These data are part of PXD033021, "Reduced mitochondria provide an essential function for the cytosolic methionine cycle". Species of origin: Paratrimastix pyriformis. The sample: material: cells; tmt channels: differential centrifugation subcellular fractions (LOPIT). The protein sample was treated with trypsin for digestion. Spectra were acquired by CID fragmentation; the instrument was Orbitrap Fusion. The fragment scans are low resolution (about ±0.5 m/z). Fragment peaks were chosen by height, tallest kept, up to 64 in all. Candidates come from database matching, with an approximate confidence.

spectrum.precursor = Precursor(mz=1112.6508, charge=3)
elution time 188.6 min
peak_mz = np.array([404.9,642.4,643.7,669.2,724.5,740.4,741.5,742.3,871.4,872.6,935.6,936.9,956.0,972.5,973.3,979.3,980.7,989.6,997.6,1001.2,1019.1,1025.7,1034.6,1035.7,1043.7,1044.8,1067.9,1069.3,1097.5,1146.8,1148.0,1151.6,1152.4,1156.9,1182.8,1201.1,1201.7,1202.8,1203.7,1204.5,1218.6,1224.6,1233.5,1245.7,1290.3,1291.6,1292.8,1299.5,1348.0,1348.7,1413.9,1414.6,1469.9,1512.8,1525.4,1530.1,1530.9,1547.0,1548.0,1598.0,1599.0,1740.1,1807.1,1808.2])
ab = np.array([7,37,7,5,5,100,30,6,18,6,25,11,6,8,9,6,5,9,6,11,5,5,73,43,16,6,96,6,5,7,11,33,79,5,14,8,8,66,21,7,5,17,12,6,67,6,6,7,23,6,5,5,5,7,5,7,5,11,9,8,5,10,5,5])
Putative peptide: (tmt)-LSVIPPVVPAPPAEPLPLYLATMPLQLNR
Confidence in the match: high
Lower-ranked matches: none close
Modified residues: a TMT 6/10/11-plex tag on the N-terminus
Elemental formula: C155[13C]4H260N35[15N]O39S
Calculated mass: 3334.9294 Da
Error: +0.4 ppm
Bonds covered: 12 of 28
Measured neutral mass: 3334.931 Da
Order taken from the database: L1-I4, P6-V7, P9-A10, P12-E14, P15-L16, P17-L20, P24-R29
Interpreted peaks: y6 (740.4), y7 +M (871.4), y8 +T (972.5), y9 +A (1043.7), y15 (1740.1), y18 2+ +PAE (1019.1), y19 2+ +P (1067.9), y21 2+ +PA (1151.6), y22 2+ +V (1201.1), y24 2+ +PV (1299.5), y25 2+ +P (1348.0), b4 (642.4), b7 +PPV (935.6), b8 +V (1034.6), b10 +PA (1202.8), b16 (1807.1), b21 2+ (1182.8), b22 2+ +T (1233.5), y13-NH3 (1512.8), y6 iso1 (741.5), b8 iso1 (1035.7), y9 iso1 (1044.8), b10 iso1 (1203.7), b16 iso1 (1808.2)